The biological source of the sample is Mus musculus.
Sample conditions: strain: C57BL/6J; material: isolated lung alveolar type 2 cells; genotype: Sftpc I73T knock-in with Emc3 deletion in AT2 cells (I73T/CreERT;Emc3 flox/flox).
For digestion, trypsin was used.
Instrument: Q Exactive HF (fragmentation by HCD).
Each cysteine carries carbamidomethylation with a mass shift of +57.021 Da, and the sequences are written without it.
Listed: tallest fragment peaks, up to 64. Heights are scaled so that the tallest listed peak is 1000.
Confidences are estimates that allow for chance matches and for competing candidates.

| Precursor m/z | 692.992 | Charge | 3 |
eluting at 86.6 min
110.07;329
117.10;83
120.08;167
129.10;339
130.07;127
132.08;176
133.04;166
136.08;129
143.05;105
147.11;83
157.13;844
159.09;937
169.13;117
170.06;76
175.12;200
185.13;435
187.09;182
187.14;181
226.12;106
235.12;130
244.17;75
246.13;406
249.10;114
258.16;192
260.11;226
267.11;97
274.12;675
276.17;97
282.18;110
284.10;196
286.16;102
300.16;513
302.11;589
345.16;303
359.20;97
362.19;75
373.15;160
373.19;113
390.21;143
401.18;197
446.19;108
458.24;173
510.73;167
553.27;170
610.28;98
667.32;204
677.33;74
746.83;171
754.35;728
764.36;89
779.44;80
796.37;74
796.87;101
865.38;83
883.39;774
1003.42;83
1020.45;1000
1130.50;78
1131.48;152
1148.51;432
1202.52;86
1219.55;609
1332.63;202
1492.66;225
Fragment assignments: 175.12 [y1] | 276.17 [y2] | 390.21 [y3] | 553.27 [y4] | 667.32 [y5] | 754.35 [y6] | 883.39 [y7] | 1020.45 [y8] | 510.73 [y8^2] | 1148.51 [y9] | 1219.55 [y10] | 610.28 [y10^2] | 1332.63 [y11] | 1492.66 [y12] | 746.83 [y12^2] | 796.37 [y13^2] | 185.13 [b2] | 300.16 [b3] | 865.38 [y7-18] | 1003.42 [y8-17] | 1130.50 [y9-18] | 1131.48 [y9-17] | 1202.52 [y10-17] | 157.13 [a2] | 249.10 [HE-18 internal] | 258.16 [WV-28 internal] | 260.11 [VC internal] | 267.11 [HE internal] | 274.12 [DW-28 internal] | 286.16 [WV internal] | 302.11 [DW internal] | 345.16 [CLA internal] | 373.15 [ADW internal] | 373.19 [VCL internal] | 401.18 [DWV internal] | 446.19 [WVC internal] | 110.07 [imm(H)] | 133.04 [imm(C(cam))] | 136.08 [imm(Y)] | 159.09 [imm(W)] | 796.87 [y13^2 iso1]
Matches:
#1 LADWVCLAQHESNYNTR, firm
Modifications: only the fixed ones | Elemental formula: C89H133N27O29S | Explained intensity: 79% | Bonds covered: 15 of 16